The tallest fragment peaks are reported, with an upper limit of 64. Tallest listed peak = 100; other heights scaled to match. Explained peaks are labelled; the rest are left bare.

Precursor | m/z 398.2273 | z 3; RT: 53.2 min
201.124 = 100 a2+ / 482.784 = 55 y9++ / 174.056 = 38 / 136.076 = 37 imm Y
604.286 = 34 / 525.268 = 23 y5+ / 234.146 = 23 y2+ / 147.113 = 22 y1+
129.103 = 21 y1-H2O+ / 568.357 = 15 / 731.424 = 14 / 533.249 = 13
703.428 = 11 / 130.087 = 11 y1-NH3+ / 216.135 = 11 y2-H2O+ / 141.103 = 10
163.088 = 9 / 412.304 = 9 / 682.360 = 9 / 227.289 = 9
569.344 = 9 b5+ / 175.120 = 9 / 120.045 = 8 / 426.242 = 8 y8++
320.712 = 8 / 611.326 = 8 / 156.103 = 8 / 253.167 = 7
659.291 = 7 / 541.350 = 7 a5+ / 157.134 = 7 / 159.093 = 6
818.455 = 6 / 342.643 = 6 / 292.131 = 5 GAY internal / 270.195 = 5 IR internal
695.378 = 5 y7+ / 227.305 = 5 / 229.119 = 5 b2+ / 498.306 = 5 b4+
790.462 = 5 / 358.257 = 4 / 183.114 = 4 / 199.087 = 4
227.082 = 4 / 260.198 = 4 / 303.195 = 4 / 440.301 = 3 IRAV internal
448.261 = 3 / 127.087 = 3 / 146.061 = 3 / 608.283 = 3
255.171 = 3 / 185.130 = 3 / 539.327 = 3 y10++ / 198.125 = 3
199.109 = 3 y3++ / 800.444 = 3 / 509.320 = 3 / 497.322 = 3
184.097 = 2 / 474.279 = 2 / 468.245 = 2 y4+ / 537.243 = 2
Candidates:
1. DIIRAVGAYSK (very strong)
Modifications: none
Molecular formula: C53H89N15O16
Share of listed intensity explained: 53%
Bond coverage: 10 of 10
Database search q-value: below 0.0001
Source protein: Protease 1 (P15636)
Location: 225-235
Neutral mass: 1191.660 Da
Residues whose order the peaks leave open: none

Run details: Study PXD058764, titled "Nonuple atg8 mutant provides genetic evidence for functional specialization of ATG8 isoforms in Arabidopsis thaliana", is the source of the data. Organism: Arabidopsis thaliana. Conditions of this sample: strain: Col-0; material: seedlings, 7-day-old; extract: streptavidin pull-down of biotinylated proteins, on-bead trypsin digest. Enzymatic digestion was performed using trypsin. Acquisition details: instrument Orbitrap Exploris 480, fragmentation HCD.